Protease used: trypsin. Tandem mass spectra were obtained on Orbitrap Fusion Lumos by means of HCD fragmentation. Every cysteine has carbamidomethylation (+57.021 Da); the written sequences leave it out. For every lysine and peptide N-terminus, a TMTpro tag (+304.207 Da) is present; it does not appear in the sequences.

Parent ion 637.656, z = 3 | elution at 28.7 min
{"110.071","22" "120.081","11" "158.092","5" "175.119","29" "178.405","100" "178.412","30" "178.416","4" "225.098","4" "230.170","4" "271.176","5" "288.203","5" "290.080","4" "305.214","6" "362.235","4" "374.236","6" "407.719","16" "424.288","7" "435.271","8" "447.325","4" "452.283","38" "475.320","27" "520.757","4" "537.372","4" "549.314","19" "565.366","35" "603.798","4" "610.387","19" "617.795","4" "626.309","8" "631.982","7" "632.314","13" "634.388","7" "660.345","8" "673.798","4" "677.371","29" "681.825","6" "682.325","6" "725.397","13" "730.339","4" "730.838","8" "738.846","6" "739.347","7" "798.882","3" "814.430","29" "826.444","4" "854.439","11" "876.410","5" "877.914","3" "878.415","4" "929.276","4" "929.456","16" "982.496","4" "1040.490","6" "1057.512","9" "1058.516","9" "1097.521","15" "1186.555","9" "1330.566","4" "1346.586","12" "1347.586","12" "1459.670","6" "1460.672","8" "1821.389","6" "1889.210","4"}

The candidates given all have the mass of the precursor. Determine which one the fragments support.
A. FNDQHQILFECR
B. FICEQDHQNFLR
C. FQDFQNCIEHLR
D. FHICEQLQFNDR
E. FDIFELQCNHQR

B.

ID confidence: confident
Peaks accounted for: imm(H) 110.071 | imm(F) 120.081 | y1-NH3 158.092 | y1 175.119 | y2-NH3 271.176 | y2 288.203 | int. CE 290.080 | cleaved tag 305.214 | y6 2+ 407.719 | a1 424.288 | y3 435.271 | b1 452.283 | a2 537.372 | y4 549.314 | b2 565.366 | b7 2+ 617.795 | precursor-NH3 3+ 631.982 | precursor-NH3 3+ M+1 632.314 | y5-NH3 660.345 | y10 2+ 673.798 | y5 677.371 | b8 2+ 681.825 | b8 2+ M+1 682.325 | b3 725.397 | y11 2+ 730.339 | b9 2+ 738.846 | b9 2+ M+1 739.347 | y6 814.430 | a4 826.444 | b4 854.439 | y7 929.456 | b5 982.496 | y8-NH3 1040.490 | y8 1057.512 | y8 M+1 1058.516 | b6 1097.521 | y9 1186.555 | y10 1346.586 | y10 M+1 1347.586 | y11 1459.670 | y11 M+1 1460.672